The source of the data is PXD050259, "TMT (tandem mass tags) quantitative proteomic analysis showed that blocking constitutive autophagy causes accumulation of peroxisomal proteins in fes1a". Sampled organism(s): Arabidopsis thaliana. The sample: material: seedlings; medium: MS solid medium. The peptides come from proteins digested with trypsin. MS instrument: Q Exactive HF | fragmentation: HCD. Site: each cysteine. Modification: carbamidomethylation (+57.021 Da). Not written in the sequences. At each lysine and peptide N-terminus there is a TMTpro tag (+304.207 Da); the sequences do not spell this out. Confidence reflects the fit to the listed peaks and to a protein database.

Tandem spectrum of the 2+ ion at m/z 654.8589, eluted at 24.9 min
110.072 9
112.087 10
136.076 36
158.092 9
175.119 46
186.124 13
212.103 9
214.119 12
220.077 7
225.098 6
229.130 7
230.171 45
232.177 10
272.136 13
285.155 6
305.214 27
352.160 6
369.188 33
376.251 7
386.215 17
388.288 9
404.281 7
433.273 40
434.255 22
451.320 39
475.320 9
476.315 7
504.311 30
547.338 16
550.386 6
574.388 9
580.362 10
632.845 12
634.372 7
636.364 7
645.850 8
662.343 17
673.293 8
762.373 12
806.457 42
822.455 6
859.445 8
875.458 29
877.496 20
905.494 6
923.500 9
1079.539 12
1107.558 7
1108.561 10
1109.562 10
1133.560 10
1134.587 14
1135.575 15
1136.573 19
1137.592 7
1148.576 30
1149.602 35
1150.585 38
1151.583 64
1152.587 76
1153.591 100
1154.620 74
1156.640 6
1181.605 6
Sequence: ELSSTTPNR, secure
Modified residues: only the fixed ones; Elemental formula: C48[13C]7H94N14[15N]2O20; Calculated monoisotopic mass: 1307.7006 Da; Matched intensity: 23%; Backbone bonds with an ion: 6 of 8; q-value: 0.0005
Explained peaks:
175.119,y1
386.215,y3
762.373,y7
875.458,y8
434.255,b1
547.338,b2
634.372,b3
822.455,b5
923.500,b6
1134.587,b8
158.092,y1-17
272.136,y2-17
369.188,y3-17
905.494,b6-18
645.850,parent-18^2
112.087,imm(R-17)
305.214,intact tag